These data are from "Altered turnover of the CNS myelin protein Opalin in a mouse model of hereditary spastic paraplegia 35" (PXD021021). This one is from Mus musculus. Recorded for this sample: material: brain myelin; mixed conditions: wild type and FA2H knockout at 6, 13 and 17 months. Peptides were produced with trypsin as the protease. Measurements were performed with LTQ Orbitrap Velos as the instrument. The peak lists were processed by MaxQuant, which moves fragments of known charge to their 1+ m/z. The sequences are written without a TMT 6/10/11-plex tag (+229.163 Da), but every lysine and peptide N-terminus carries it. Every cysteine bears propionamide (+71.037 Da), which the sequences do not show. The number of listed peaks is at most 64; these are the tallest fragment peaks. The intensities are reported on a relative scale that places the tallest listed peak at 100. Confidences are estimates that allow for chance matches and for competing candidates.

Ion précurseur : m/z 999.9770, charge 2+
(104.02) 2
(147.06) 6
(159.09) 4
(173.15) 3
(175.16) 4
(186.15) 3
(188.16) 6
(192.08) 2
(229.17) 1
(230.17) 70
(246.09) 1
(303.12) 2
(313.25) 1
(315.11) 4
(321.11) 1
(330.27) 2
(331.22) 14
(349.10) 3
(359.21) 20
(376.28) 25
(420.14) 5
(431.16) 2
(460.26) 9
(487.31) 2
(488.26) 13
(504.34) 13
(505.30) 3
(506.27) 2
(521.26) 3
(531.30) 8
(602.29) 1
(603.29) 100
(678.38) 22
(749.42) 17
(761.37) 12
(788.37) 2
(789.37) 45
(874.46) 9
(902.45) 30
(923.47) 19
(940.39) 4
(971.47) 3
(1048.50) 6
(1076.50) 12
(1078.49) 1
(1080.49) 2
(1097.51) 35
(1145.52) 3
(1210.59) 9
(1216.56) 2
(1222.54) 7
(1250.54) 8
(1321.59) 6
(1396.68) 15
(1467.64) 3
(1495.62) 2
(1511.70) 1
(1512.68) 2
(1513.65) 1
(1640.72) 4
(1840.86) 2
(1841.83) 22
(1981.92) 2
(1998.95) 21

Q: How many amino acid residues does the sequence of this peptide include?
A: It has 11 residues.

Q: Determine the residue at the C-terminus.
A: Lysine, K.

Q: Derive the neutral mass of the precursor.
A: Using (m/z − 1.00728) × 2, the mass is 1997.939 Da.

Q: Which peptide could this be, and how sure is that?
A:
1. EEDWICCACQK (very strong)

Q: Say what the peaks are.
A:
159.09: immonium W
230.17: whole tag
246.09: internal CA
303.12: internal CQ
321.11: internal CC-CO
331.22: a1
349.10: internal CC
359.21: b1
376.28: y1
420.14: internal CCA
460.26: a2
487.31: y2-NH3
488.26: b2
504.34: y2
603.29: b3
678.38: y3
749.42: y4
761.37: a4
789.37: b4
874.46: a5
902.45: b5
923.47: y5
1048.50: a6
1076.50: b6
1080.49: y6-NH3
1097.51: y6
1210.59: y7
1222.54: a7
1250.54: b7
1321.59: b8
1396.68: y8
1495.62: b9
1511.70: y9
1998.95: parent

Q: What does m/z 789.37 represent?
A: m/z 789.37 is b4: the first 4 residues (EEDW), charge 1+.